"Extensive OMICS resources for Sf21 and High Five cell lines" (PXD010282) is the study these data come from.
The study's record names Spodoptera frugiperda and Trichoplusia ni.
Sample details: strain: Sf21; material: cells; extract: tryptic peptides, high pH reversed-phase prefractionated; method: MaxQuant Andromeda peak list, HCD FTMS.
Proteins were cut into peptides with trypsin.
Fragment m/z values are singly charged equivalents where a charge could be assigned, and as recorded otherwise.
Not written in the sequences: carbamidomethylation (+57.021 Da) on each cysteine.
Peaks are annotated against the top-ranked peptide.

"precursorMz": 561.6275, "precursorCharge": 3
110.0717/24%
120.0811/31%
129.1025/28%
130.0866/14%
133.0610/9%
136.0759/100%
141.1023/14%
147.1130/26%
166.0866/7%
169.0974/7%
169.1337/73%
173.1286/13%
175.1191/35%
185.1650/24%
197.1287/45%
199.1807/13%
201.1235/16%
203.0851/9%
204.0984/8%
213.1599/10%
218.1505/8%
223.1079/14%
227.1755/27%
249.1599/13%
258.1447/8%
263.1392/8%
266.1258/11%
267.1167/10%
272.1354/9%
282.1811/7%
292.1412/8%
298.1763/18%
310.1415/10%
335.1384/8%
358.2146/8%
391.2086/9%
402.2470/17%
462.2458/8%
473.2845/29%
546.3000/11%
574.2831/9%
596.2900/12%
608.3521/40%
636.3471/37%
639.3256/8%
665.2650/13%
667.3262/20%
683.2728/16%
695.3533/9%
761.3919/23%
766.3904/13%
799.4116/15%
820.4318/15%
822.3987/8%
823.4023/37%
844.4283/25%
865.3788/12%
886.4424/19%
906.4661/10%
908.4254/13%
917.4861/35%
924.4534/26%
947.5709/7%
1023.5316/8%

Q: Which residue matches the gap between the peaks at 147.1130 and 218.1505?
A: Observed 71.0375, residue mass 71.0371, matched to alanine (A).

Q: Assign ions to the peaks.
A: 147.1130 = y1 +K, 218.1505 = y2 +A, 608.3521 = y6, 820.4318 = y8 +PD, 917.4861 = y9 +P, 169.0974 = b2 +AP, 596.2900 = b6, 667.3262 = b7 +A, 766.3904 = b8 +V, 129.1025 = y1-H2O, 130.0866 = y1-NH3, 201.1235 = y2-NH3, 141.1023 = a2, 639.3256 = a7, 292.1412 = int PGH, 310.1415 = int PPD, 391.2086 = int PGHV, 462.2458 = int PGHVA, 110.0717 = imm. H

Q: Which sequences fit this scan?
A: APPLCGAVPPDPGHVAK
How sure: 99%

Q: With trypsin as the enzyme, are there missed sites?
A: No.

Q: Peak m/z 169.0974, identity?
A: The peak at m/z 169.0974 is assigned to b2, which represents the first 2 residues (AP), charge 1+.

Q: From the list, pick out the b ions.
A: b2, b6, b7 and b8.